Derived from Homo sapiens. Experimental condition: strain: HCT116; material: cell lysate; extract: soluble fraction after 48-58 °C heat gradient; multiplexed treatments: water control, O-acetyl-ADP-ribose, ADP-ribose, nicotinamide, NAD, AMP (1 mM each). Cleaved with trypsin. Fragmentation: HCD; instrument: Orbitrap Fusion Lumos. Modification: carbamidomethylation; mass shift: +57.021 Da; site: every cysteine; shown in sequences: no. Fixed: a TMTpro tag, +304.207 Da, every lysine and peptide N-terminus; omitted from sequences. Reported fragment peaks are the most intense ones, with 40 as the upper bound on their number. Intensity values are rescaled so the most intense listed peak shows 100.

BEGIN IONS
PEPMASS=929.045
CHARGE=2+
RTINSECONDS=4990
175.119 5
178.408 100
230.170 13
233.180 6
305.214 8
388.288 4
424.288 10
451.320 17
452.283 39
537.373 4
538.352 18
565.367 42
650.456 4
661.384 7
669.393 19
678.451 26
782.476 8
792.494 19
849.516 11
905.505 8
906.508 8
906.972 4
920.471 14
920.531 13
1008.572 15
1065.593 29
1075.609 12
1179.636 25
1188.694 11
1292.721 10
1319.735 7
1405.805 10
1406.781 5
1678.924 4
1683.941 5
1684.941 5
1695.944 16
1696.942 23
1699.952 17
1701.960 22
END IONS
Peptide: FLINGPEIMSK
Estimated probability: 99%
Runners-up: n/a
Modifications: only the fixed ones; Formula: C73[13C]14H143N15[15N]4O22S; Matched intensity: 57%; Species: Homo sapiens
Annotation: 565.367 [b2+], 452.283 [b1+], 1065.593 [y7+], 678.451 [b3+], 1179.636 [y8+], 669.393 [y3+], 792.494 [b4+], 538.352 [y2+], 451.320 [y1+], 1008.572 [y6+], 920.531 [prec-NH3++], 1075.609 [b7+], 849.516 [b5+], 1188.694 [b8+], 424.288 [a1+], 1292.721 [y9+], 1405.805 [y10+], 782.476 [y4+], 305.214 [tag ion], 1319.735 [b9+], 650.456 [a3+], 537.373 [a2+]